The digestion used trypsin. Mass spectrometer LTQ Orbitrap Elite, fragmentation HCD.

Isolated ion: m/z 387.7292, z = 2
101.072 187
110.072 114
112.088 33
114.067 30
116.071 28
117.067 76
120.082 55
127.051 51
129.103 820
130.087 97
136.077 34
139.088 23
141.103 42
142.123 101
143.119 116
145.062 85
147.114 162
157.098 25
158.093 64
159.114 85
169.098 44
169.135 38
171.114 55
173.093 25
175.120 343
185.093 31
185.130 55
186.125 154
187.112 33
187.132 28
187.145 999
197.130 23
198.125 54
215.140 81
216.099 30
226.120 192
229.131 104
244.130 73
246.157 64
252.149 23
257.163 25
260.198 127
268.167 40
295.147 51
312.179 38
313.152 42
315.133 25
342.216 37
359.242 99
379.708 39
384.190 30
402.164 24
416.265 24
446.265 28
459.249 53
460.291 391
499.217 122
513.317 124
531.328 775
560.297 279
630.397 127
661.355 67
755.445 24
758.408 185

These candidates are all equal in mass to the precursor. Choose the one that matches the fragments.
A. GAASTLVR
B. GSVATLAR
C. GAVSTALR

B = GSVATLAR. Counting the matched b and y ions gives 1 for A, 8 for B and 3 for C.

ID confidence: secure
Peaks accounted for: 531.33 y5; 460.29 y4; 175.12 y1; 226.12 b3-18; 630.40 y6; 513.32 y5-18; 229.13 y2-17; 359.24 y3; 145.06 b2; 117.07 a2; 244.13 b3; 158.09 y1-17; 246.16 y2; 127.05 b2-18; 342.22 y3-17; 112.09 imm(R-17); 257.16 y5-18^2+